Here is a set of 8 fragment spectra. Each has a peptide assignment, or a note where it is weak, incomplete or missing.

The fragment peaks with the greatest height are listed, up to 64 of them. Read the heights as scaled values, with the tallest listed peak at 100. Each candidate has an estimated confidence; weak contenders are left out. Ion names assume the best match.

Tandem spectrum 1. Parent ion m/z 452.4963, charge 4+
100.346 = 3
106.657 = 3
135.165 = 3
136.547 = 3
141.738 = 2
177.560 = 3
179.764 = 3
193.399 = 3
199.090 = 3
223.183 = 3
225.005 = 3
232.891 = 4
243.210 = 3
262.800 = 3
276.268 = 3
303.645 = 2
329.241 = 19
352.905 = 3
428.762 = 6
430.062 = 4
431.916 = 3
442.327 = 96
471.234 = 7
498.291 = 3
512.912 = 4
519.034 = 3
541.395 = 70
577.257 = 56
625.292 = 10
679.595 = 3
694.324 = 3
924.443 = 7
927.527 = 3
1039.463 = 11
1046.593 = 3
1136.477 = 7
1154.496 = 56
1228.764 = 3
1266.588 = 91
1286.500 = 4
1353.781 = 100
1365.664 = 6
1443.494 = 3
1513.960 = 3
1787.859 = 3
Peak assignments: y7++ = 471.234, y9++ = 577.257, y10 = 1266.588, y11 = 1365.664, b1 = 329.241, b2 = 442.327, b3 = 541.395, y7-NH3 = 924.443, y8-NH3 = 1039.463, y9-NH3 = 1136.477, y10-NH3++ = 625.292
Sequence: (tmt)-VLVLD(-h2o)DTNHERER
ID confidence: 35%

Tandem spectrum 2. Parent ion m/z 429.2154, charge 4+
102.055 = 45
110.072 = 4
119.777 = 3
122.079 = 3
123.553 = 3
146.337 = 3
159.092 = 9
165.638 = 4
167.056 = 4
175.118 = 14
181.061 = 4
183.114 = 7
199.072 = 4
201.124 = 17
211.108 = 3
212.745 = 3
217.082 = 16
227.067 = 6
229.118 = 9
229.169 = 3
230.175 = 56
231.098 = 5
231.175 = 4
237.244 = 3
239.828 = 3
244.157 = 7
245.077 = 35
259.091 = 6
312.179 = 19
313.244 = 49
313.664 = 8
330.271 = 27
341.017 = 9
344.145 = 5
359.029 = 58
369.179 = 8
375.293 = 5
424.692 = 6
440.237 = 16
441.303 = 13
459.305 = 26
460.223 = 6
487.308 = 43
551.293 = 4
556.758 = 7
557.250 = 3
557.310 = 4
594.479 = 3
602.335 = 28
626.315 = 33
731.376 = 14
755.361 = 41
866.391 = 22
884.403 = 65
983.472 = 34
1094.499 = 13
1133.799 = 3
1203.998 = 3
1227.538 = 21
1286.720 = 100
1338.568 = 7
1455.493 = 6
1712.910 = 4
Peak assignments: y1 = 175.118, y2 = 312.179, y3 = 440.237, y4 = 626.315, y4++ = 313.664, y5 = 755.361, y6 = 884.403, y7 = 983.472, y8++ = 556.758, y9 = 1227.538, b2 = 487.308, b2++ = 244.157, b3 = 602.335, b4 = 731.376, y5-H2O++ = 369.179, y6-H2O = 866.391, y8-H2O = 1094.499, y10-H2O = 1338.568, a1 = 330.271, internal EV-CO = 201.124, internal EV-H2O = 211.108, internal ED-CO = 217.082, internal ED-H2O = 227.067, internal EV = 229.118, internal EE-CO = 231.098, internal ED = 245.077, internal EE = 259.091, internal DEV = 344.145, immonium E = 102.055, immonium H = 110.072, immonium W = 159.092
Sequence: K(tmt)EDEVEEWQHR
ID confidence: 99%
Modified residues: a TMT 6/10/11-plex tag on K1
Formula: C71[13C]4H113N20[15N]O25
Calculated monoisotopic mass: 1712.8321 Da

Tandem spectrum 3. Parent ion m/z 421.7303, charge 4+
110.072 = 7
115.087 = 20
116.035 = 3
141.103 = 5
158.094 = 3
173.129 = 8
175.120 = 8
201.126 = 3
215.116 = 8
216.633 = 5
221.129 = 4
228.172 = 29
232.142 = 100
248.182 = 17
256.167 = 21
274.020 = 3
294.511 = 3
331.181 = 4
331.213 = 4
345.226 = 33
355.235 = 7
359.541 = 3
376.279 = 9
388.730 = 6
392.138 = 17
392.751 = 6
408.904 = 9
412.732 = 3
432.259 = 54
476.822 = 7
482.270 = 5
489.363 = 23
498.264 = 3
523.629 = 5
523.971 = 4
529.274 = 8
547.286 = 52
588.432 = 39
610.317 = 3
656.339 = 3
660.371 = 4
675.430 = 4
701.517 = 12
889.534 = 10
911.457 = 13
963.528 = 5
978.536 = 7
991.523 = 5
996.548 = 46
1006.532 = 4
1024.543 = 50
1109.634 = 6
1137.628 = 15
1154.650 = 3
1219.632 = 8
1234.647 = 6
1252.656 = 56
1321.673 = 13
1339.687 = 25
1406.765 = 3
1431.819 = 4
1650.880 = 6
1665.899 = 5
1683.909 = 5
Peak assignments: y1 = 175.120, y4 = 432.259, y4++ = 216.633, y5 = 547.286, y6 = 660.371, y14+++ = 523.629, b9 = 1024.543, b10 = 1137.628, b11 = 1252.656, y1-NH3 = 158.094, y5-H2O = 529.274, b9-H2O = 1006.532, b11-H2O = 1234.647, a9 = 996.548, a10 = 1109.634, precursor = 1683.909, internal LQL = 355.235
Sequence: DRIVSPDLQLDASVR
ID confidence: 60%

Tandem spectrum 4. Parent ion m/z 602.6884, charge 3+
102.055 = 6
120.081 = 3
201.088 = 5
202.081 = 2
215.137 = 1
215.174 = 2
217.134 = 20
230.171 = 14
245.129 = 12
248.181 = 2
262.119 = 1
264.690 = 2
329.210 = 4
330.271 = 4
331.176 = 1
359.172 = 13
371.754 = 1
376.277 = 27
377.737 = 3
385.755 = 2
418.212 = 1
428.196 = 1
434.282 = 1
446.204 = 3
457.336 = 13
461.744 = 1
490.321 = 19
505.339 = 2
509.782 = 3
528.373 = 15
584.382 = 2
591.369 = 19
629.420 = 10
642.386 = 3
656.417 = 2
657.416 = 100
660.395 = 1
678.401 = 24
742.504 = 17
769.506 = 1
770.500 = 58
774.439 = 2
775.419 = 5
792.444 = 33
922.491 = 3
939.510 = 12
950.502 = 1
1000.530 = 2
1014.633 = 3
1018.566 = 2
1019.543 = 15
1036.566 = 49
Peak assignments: y1 = 376.277, y2 = 490.321, y3 = 591.369, y4 = 678.401, y5 = 792.444, y6 = 939.510, y7 = 1036.566, b2 = 457.336, b3 = 528.373, b3++ = 264.690, b4 = 657.416, b4++ = 329.210, b5 = 770.500, b5++ = 385.755, b6++ = 434.282, y4-H2O = 660.395, y5-H2O = 774.439, y5-NH3 = 775.419, y6-NH3 = 922.491, y6-NH3++ = 461.744, y7-NH3 = 1019.543, y7-H2O++ = 509.782, a1 = 330.271, a4 = 629.420, a5 = 742.504, internal AE = 201.088, internal NS = 202.081, internal PF-CO = 217.134, internal PF = 245.129, internal FN = 262.119, internal PFN = 359.172, internal PFNS = 446.204, immonium E = 102.055, immonium F = 120.081, tag ion = 230.171
Sequence: K(tmt)VAEIPFNSTNK(tmt)
ID confidence: 75%
Other possibilities: (tmt)-KVAEIPFNSTNK(tmt) 25%
Too few site-determining ions to place the modification firmly.

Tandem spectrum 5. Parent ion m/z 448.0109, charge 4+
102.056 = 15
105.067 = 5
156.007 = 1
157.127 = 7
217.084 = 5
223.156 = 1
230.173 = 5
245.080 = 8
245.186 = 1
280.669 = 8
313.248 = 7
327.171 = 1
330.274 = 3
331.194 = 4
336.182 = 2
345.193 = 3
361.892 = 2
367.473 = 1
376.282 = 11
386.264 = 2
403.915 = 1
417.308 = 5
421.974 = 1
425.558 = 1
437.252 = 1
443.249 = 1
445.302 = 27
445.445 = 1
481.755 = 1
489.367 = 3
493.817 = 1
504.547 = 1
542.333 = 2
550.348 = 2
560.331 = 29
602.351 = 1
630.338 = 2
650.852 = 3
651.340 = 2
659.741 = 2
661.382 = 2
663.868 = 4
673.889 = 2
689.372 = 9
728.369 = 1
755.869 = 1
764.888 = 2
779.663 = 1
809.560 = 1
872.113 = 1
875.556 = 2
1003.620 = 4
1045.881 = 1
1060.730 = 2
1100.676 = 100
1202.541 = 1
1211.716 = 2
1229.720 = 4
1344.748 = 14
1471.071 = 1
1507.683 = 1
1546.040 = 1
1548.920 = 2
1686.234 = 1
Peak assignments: y1 = 376.282, y2 = 489.367, y2++ = 245.186, y5 = 875.556, y6 = 1003.620, y7 = 1100.676, y8 = 1229.720, y9 = 1344.748, b2 = 445.302, b2++ = 223.156, b3 = 560.331, b3++ = 280.669, b4 = 689.372, b4++ = 345.193, b9++ = 650.852, y7-NH3++ = 542.333, y8-H2O = 1211.716, y9-H2O++ = 663.868, b4-H2O++ = 336.182, a2 = 417.308, a4 = 661.382, internal DE-CO = 217.084, internal DE = 245.080, immonium E = 102.056, tag ion = 230.173
Sequence: SK(tmt)DEPQRETLK(tmt)
ID confidence: 99%
Modified residues: a TMT 6/10/11-plex tag on K2 and a TMT 6/10/11-plex tag on K11
Formula: C71[13C]8H135N19[15N]2O25
Calculated monoisotopic mass: 1788.0147 Da

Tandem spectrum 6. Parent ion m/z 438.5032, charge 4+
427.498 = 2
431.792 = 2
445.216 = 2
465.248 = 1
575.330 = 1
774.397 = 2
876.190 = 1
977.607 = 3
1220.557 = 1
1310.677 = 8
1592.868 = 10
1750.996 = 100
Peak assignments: y3++ = 431.792, y4 = 977.607, y6++ = 575.330, b5 = 774.397, b6++ = 445.216, precursor = 1750.996
Sequence: (tmt)-DRTGN(deam)DEK(tmt)K(tmt)
ID confidence: 80%

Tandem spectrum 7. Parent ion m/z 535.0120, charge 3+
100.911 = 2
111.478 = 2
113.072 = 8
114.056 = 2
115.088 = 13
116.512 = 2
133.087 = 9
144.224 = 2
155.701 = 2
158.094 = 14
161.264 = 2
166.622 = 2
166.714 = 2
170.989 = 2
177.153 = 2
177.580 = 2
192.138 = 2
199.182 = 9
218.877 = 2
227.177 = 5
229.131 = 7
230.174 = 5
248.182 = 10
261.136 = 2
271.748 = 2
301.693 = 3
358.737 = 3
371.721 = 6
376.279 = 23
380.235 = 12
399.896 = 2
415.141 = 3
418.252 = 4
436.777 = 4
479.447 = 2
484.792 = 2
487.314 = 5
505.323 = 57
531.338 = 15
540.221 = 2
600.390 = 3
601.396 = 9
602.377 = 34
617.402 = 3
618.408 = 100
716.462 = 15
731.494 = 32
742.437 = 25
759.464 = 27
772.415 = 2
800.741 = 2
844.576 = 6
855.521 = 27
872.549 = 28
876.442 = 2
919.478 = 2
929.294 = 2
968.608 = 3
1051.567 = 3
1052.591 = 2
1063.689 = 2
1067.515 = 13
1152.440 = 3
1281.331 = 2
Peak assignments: y1 = 376.279, y2 = 505.323, y3 = 618.408, y4 = 731.494, y5 = 844.576, b2 = 418.252, b3 = 531.338, b4 = 602.377, y2-H2O = 487.314, internal LI-CO = 199.182, internal LI = 227.177, tag ion = 230.174
Sequence: (tmt)-STLARLILEK(tmt) via the M+1 peak
ID confidence: 90%
Modified residues: a TMT 6/10/11-plex tag on the N-terminus and a TMT 6/10/11-plex tag on K10
Formula: C67[13C]8H134N16[15N]2O19
Calculated monoisotopic mass: 1601.0282 Da

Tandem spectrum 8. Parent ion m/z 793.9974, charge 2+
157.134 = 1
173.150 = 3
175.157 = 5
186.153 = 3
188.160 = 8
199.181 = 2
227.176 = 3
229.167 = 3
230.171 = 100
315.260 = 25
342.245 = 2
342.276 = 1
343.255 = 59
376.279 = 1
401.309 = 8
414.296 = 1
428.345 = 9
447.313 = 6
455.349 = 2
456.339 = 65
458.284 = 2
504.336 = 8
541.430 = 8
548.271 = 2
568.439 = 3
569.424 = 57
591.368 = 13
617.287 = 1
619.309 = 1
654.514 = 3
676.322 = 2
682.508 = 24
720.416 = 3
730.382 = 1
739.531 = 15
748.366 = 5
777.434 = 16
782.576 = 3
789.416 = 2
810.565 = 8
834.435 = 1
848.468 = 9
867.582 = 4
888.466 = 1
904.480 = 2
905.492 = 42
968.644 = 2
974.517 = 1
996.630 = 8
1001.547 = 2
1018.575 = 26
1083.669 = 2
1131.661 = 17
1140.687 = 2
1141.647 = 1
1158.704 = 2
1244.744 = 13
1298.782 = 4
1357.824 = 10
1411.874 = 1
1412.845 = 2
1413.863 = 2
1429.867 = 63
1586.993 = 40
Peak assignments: y1 = 376.279, y6 = 848.468, y7 = 905.492, y8 = 1018.575, y9 = 1131.661, y10 = 1244.744, b1 = 343.255, b2 = 456.339, b3 = 569.424, b4 = 682.508, b5 = 739.531, y7-NH3 = 888.466, y8-NH3 = 1001.547, a1 = 315.260, a2 = 428.345, a3 = 541.430, a4 = 654.514, precursor = 1586.993, internal LI-CO = 199.181, internal LI = 227.176, tag ion = 230.171
Sequence: (tmt)-LLIIGNS(fo)SVGK(tmt)
ID confidence: 20%
Other possibilities: (tmt)-LLLIGNS(fo)SVGK(tmt) 20%; (tmt)-ILIIGNS(fo)SVGK(tmt) 20%; (tmt)-LLIIGNSS(fo)VGK(tmt) 20%

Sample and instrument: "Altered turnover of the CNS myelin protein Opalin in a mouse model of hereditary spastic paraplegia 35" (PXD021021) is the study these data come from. The biological material was derived from Mus musculus. Myelin purified from brain by sucrose gradient; acetone precipitation, DTT reduction, acrylamide alkylation, trypsin digestion, TMTsixplex labelling, OFFGEL fractionation (12 fractions), StageTip desalting; Easy-nLC C18 60 min gradient, Orbitrap Velos HCD top10. The digesting enzyme was trypsin. The measurements were made on LTQ Orbitrap Velos. Fragment peaks have been charge-reduced to 1+ wherever their charge could be determined.